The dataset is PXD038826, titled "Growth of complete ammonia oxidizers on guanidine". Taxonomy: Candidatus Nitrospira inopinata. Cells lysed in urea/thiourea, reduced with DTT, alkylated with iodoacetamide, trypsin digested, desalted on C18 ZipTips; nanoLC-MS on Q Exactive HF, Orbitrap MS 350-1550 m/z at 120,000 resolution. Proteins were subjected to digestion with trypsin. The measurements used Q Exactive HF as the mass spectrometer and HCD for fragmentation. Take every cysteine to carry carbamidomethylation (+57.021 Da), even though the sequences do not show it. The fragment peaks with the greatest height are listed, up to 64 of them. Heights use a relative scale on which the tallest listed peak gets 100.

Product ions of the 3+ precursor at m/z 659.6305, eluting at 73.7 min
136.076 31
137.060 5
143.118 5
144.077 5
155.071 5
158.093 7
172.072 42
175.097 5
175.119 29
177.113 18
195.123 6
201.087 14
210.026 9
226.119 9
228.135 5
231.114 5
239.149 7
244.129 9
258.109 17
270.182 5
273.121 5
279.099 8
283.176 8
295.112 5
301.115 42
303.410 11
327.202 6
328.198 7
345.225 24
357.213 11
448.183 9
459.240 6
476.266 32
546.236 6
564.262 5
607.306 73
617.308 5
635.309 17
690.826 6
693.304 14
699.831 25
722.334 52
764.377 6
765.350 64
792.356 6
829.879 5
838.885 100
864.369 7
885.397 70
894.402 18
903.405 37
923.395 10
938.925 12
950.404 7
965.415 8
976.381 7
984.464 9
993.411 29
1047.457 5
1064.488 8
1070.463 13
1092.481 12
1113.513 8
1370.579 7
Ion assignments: {"175.12": "y1", "345.23": "y3", "476.27": "y4", "607.31": "y5", "722.33": "y6", "885.40": "y7", "984.46": "y8", "1113.51": "y9", "635.31": "y10++", "699.83": "y11++", "765.35": "y12++", "838.89": "y13++", "903.41": "y14++", "938.93": "y15++", "172.07": "b2", "301.12": "b3", "448.18": "b4", "864.37": "b7", "993.41": "b8", "1092.48": "b9", "1370.58": "b11", "158.09": "y1-NH3", "328.20": "y3-NH3", "459.24": "y4-NH3", "690.83": "y11-H2O++", "829.88": "y13-H2O++", "894.40": "y14-H2O++", "976.38": "b8-NH3", "144.08": "a2", "273.12": "a3", "965.42": "a8", "1064.49": "a9", "201.09": "internal-AE", "279.10": "internal-YD", "546.24": "internal-MERE", "564.26": "internal-FMER", "136.08": "Y immonium"}
Best hit: [+43.0058]-GAEFMEREVYDMMGIR
Confidence: 0.90
Alternative assignments: none
Modifications: carbamylation on the N-terminus
Calculated monoisotopic mass: 1975.8590 Da
Explained intensity: 80%
Backbone bonds with an ion: 14 of 15
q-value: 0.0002
Protein: NADH-quinone oxidoreductase subunit C/D 2 (nuoC, A0A0S4KSU9)
Protein's organism: Candidatus Nitrospira
Precursor neutral mass: 1975.870 Da
Residues whose order the peaks leave open: G14-I15